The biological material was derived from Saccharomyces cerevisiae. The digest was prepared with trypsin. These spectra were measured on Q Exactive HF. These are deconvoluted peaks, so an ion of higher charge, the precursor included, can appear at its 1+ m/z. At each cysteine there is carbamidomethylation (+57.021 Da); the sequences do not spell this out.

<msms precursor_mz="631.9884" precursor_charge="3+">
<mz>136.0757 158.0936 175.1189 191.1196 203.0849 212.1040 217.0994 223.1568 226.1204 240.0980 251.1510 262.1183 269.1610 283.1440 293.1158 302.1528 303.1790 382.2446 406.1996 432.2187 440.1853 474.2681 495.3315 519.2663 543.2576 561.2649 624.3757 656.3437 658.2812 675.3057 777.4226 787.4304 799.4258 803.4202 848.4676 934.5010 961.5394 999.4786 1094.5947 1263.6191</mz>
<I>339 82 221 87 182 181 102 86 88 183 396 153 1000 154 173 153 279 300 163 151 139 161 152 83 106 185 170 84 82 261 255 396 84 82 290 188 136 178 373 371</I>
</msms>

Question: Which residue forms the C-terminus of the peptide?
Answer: Leucine or isoleucine, L/I.

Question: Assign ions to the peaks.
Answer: {"y2 +HL": 269.1610, "y3 +L": 382.2446, "y4 +I": 495.3315, "y5 +E": 624.3757, "y6 +Y": 787.4304, "y7 +F": 934.5010, "b2 +FN": 262.1183, "b4 +KE": 519.2663, "y2-H2O": 251.1510, "internal YEI": 406.1996, "imm. Y": 136.0757}

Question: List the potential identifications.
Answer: FNKEQQNAFYEILHL (prob. 99%)

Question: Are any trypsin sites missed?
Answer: 1 missed: after K3.

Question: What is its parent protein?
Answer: Immunoglobulin G-binding protein A (spa, P38507, Staphylococcus aureus), residues 216 to 230.

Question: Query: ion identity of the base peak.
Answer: Peak at m/z 269.1610, assigned y2: the last 2 residues (HL), charge 1+.